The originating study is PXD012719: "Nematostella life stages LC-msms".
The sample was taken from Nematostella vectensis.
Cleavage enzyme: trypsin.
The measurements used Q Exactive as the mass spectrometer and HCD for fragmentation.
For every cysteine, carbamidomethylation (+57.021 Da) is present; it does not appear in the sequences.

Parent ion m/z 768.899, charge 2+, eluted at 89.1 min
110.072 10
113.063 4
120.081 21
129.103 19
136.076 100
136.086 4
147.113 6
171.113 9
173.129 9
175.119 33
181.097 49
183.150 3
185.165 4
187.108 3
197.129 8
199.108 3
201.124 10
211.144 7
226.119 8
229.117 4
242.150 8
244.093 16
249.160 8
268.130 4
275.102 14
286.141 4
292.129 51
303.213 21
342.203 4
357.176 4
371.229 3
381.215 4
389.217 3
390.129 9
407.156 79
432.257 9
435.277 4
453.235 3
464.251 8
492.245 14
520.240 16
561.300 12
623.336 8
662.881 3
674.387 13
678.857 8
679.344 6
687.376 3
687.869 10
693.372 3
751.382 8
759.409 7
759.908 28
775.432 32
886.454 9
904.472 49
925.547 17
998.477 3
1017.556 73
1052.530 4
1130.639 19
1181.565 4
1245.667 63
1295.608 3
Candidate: YQDILETLEEKR
Estimated probability: 0.99
Molecular formula: C67H109N17O24
Theoretical neutral mass: 1535.7831 Da
Explained intensity: 68%
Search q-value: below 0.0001
Protein match: Large ribosomal subunit protein uL13 (NEMVEDRAFT_v1g188032, A7SBZ8)
Residues: 149-160
Species: Nematostella vectensis
Observed mass: 1535.783 Da
Peak labels: imm Y (136.076), y1 (175.119), internal DI-CO (201.124), internal DI (229.117), internal QD (244.093), b2-NH3 (275.102), b2 (292.129), y2 (303.213), internal DIL (342.203), internal QDI (357.176), b3-NH3 (390.129), b3 (407.156), y3 (432.257), a4 (492.245), b4 (520.240), y4 (561.300), y10 2+ (623.336), y5 (674.387), y11-NH3 2+ (678.857), y6 (775.432), y7-H2O (886.454), y7 (904.472), y8 (1017.556), y9 (1130.639), y10 (1245.667)